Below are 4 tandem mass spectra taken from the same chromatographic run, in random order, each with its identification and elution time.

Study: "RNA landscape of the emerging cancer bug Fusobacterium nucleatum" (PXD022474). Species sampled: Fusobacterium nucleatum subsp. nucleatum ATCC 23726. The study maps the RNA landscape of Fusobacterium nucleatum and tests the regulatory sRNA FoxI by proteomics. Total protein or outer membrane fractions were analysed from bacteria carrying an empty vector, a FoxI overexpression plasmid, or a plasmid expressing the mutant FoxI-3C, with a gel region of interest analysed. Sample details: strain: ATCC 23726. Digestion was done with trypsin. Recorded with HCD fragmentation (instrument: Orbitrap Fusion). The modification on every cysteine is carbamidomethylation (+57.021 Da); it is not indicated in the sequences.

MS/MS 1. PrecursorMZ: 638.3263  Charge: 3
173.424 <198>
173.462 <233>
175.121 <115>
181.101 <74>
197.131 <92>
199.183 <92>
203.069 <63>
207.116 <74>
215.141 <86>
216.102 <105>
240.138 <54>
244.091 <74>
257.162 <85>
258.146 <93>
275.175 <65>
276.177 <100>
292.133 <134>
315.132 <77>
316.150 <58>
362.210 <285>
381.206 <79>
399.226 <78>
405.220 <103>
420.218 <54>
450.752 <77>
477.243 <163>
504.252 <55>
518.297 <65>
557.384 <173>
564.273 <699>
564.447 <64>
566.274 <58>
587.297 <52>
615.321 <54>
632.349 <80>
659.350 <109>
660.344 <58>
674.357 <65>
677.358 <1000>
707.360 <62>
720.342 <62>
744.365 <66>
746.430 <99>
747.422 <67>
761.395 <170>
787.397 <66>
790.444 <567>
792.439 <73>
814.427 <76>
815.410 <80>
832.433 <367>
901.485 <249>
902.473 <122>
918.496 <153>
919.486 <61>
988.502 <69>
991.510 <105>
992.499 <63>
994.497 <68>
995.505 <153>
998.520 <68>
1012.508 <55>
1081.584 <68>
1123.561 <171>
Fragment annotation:
  275.175 y2
  362.210 y3
  477.243 y4
  564.273 y5
  677.358 y6
  790.444 y7
  918.496 y8
  276.177 b2
  405.220 b3
  632.349 b5
  761.395 b6
  832.433 b7
  995.505 b8
  1123.561 b9
  258.146 y2-17
  659.350 y6-18
  901.485 y8-17
  450.752 y8-18^2
  615.321 b5-17
  744.365 b6-17
  814.427 b7-18
  815.410 b7-17
  203.069 internal-SD
  216.102 internal-SQ
  292.133 internal-YQ
Interpretation: FKEINEAYQILSDSQK
Certainty: confident, 99%
RT: 29.4 min

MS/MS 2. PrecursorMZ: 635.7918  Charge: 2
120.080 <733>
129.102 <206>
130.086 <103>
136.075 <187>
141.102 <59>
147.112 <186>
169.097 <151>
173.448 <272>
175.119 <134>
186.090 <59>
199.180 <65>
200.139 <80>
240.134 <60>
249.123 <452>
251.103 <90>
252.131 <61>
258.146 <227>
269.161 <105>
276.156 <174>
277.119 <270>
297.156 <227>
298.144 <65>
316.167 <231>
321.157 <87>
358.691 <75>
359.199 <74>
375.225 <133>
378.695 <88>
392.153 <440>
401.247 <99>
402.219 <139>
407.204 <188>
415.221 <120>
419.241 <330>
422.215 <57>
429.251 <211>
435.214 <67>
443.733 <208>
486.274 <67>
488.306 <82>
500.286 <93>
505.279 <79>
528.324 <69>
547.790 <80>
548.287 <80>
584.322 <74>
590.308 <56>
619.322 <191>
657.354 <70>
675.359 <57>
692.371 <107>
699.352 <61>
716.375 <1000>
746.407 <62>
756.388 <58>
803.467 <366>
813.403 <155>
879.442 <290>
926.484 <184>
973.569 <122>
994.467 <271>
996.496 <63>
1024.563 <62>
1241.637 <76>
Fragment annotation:
  175.119 y1
  419.241 y3
  548.287 y4
  619.322 y5
  716.375 y6
  358.691 y6^2
  879.442 y7
  994.467 y8
  277.119 b2
  402.219 y3-17
  699.352 y6-17
  249.123 a2
  141.102 internal-PA-28
  169.097 internal-PA
  298.144 internal-PAE
  120.080 imm(F)
  136.075 imm(Y)
Interpretation: FEDYPAEPFR
Certainty: confident, 99%
RT: 28.1 min

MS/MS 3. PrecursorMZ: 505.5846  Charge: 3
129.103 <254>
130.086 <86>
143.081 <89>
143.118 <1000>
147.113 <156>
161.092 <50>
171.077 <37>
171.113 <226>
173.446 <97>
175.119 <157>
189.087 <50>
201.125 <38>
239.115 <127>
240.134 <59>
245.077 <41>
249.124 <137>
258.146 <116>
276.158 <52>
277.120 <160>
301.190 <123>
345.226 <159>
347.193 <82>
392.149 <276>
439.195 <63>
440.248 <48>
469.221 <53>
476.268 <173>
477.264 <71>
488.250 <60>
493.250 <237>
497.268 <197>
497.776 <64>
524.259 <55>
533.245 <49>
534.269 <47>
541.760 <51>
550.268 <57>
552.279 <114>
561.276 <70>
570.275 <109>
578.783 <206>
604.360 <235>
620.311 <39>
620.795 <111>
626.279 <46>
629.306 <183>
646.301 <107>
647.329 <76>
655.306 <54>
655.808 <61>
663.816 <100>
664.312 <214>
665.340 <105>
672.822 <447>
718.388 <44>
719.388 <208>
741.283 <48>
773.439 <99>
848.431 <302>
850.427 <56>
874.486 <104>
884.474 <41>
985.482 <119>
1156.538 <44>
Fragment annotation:
  175.119 y1
  345.226 y3
  476.268 y4
  604.360 y5
  719.388 y6
  848.431 y7
  985.482 y8
  493.250 y8^2
  550.268 y9^2
  578.783 y10^2
  629.306 y11^2
  672.822 y12^2
  171.113 b2
  258.146 b3
  541.760 y9-17^2
  570.275 y10-17^2
  620.795 y11-17^2
  663.816 y12-18^2
  664.312 y12-17^2
  240.134 b3-18
  143.118 a2
  161.092 internal-ST-28
  171.077 internal-ST-18
  189.087 internal-ST
  201.125 internal-LS
  245.077 internal-ED
Interpretation: GLSTGNHEDKMGIR
Certainty: confident, 99%
RT: 18.7 min

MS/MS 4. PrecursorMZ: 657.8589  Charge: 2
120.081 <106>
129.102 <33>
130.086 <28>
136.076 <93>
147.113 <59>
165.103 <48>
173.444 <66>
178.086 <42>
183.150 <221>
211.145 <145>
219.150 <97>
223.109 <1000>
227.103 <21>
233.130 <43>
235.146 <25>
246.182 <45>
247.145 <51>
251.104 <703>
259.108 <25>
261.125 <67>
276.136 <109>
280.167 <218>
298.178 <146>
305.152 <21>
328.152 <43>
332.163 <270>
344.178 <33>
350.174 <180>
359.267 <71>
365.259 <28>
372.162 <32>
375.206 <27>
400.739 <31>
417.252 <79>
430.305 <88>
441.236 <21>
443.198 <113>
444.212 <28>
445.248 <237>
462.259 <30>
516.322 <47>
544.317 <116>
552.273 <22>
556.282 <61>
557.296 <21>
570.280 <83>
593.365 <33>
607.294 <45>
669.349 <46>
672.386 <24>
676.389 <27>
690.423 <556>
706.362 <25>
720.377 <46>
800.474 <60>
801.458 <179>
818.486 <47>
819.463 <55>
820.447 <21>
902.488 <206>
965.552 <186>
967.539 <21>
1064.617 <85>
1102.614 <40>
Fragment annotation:
  147.113 y1
  246.182 y2
  359.267 y3
  430.305 y4
  593.365 y5
  690.423 y6
  818.486 y7
  965.552 y8
  1064.617 y9
  251.104 b2
  350.174 b3
  129.102 y1-18
  130.086 y1-17
  801.458 y7-17
  332.163 b3-18
  607.294 b5-18
  223.109 a2
  219.150 internal-VF-28
  233.130 internal-PY-28
  247.145 internal-VF
  261.125 internal-PY
  276.136 internal-FQ
  375.206 internal-VFQ
  445.248 internal-PYAL
  544.317 internal-PYALV
  120.081 imm(F)
  136.076 imm(Y)
Interpretation: SYVFQPYALVK
Certainty: confident, 99%
RT: 32.2 min